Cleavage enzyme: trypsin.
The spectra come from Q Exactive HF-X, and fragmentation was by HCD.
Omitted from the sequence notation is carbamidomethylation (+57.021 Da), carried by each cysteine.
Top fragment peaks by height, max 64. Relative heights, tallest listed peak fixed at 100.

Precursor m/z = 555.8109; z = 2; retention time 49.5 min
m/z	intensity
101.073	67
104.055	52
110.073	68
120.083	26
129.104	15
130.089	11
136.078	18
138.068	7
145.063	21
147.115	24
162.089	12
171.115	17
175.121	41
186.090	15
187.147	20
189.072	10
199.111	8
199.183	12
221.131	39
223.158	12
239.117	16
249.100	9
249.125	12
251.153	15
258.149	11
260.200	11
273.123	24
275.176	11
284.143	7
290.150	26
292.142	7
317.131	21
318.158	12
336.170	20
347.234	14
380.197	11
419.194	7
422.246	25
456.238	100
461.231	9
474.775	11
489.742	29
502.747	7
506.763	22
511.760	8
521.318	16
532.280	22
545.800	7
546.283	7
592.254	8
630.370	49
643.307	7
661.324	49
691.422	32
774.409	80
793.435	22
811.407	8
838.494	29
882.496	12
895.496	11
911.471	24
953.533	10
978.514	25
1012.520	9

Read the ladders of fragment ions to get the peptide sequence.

Precursor: m/z 555.8109; charge: 2+; neutral mass: 1109.607 Da.

y ladder, starting at 19.018 for water plus a proton, read from the C-terminus:
y1 147.115: +128.097 = K
y2 275.176: +128.061 = Q
y3 422.246: +147.070 = F
y4 521.318: +99.072 = V
y6 691.422: +170.104 = a gap, perhaps A + V, or G + L/I
y7 838.494: +147.072 = F
Difference between MH+ and the last y ion: 272.12 = an open gap

The b ions, taken from the N-terminus, build up from a proton (1.007):
b2 145.063: +144.056 = a gap, perhaps G + S
b3 273.123: +128.060 = Q

Sequence with mass gaps: (144.056 Da)QF(170.104 Da)VFQK.

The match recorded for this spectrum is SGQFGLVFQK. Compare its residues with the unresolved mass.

SG weighs 144.053, for the gap of 144.056.
GL weighs 170.106, for the gap of 170.104.
Calculated mass 1109.587 Da; observed 1109.607 Da.

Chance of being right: 99%
What each peak is: imm(Q) at 101.073 | y6 at 691.422 | y7 at 838.494 | imm(F) at 120.083 | y3 at 422.246 | y1 at 147.115 | b3 at 273.123 | b2 at 145.063 | y4 at 521.318 | y1-H2O at 129.104 | y2-NH3 at 258.149 | y2 at 275.176 | y1-NH3 at 130.089